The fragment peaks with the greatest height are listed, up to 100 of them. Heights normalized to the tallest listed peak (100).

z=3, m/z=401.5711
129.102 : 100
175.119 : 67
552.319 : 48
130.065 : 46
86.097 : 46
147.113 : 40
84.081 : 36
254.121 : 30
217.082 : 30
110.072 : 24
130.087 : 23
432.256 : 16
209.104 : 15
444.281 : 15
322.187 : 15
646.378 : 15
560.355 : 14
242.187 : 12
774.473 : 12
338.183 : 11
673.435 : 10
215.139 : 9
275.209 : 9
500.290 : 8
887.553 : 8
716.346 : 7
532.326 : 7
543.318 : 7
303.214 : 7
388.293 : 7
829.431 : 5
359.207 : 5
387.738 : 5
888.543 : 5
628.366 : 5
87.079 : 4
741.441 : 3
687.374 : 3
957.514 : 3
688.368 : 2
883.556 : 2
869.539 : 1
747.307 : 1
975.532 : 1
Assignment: VSELKEELKK
Match probability: 0.99
Not ruled out: -
Formula: C53H95N13O18
Calculated monoisotopic mass: 1201.6918 Da
Mass error: -0.3 ppm
Intensity explained: 52%
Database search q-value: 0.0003
Protein match: Heterogeneous nuclear ribonucleoprotein U (Hnrnpu, Q8VEK3)
Organism: Mus musculus
Ion assignments:
m/z 147.113: y1
m/z 275.209: y2
m/z 388.293: y3
m/z 646.378: y5
m/z 774.473: y6
m/z 387.738: y6^2+
m/z 887.553: y7
m/z 444.281: y7^2+
m/z 552.319: y9^2+
m/z 129.102: y1-18
m/z 130.087: y1-17
m/z 628.366: y5-18
m/z 869.539: y7-18
m/z 500.290: y8-17^2+
m/z 543.318: y9-18^2+
m/z 84.081: K-17 immonium
m/z 86.097: L/I immonium
Likely interfering peptide: HAIPIIKEKR [z=3] - y1 175.119, b2 209.104, y2 303.214, b3 322.187, y3 432.256, b5 532.326, y4 560.355, y5 673.435

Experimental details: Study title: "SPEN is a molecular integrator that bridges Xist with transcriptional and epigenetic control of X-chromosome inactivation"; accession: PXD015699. Source organism: Mus musculus. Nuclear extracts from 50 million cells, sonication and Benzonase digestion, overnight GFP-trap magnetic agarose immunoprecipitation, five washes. Sample conditions: material: nuclear extract; extract: GFP-trap immunoprecipitate. Digest: trypsin. Instrument: Q Exactive HF-X, HCD.